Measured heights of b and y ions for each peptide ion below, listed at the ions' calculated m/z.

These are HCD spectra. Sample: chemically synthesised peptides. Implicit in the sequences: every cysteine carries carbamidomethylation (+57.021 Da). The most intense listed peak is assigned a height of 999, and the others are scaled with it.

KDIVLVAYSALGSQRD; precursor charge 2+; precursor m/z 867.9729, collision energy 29
(244.129,250)[b2] (290.146,20)[y2] (357.213,290)[b3] (418.204,30)[y3] (456.282,340)[b4]
(505.237,40)[y4] (562.258,190)[y5] (569.366,350)[b5] (668.434,350)[b6] (675.342,130)[y6]
(739.471,170)[b7] (746.379,160)[y7] (801.454,40)[b15²⁺] (833.411,350)[y8] (902.535,100)[b8]
(989.567,40)[b9] (996.474,519)[y9] (1060.604,30)[b10] (1067.512,999)[y10] (1166.580,669)[y11]
(1173.688,30)[b11] (1279.664,440)[y12] (1378.733,130)[y13] (1491.817,30)[y14]

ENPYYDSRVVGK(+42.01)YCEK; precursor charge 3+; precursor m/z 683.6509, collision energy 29
(147.113,70)[y1] (244.093,180)[b2] (276.155,40)[y2] (436.186,80)[y3] (590.811,20)[y9²⁺]
(599.249,100)[y4] (634.327,500)[y10²⁺] (691.840,360)[y11²⁺] (769.355,20)[y5] (773.372,819)[y12²⁺]
(826.376,160)[y6] (854.904,490)[y13²⁺] (903.430,999)[y14²⁺] (925.445,50)[y7] (1024.513,20)[y8]
(1267.646,30)[y10]

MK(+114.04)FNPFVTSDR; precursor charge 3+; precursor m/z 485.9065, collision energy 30
(175.119,170)[y1] (239.616,10)[y4²⁺] (289.151,10)[y5²⁺] (290.146,30)[y2] (318.152,30)[b4²⁺]
(366.679,90)[b5²⁺] (374.186,40)[b2] (377.178,140)[y3] (411.211,50)[y7²⁺] (478.226,859)[y4]
(521.254,40)[b3] (577.294,999)[y5] (635.297,679)[b4] (724.362,100)[y6] (732.350,110)[b5]
(821.415,20)[y7] (879.418,90)[b6]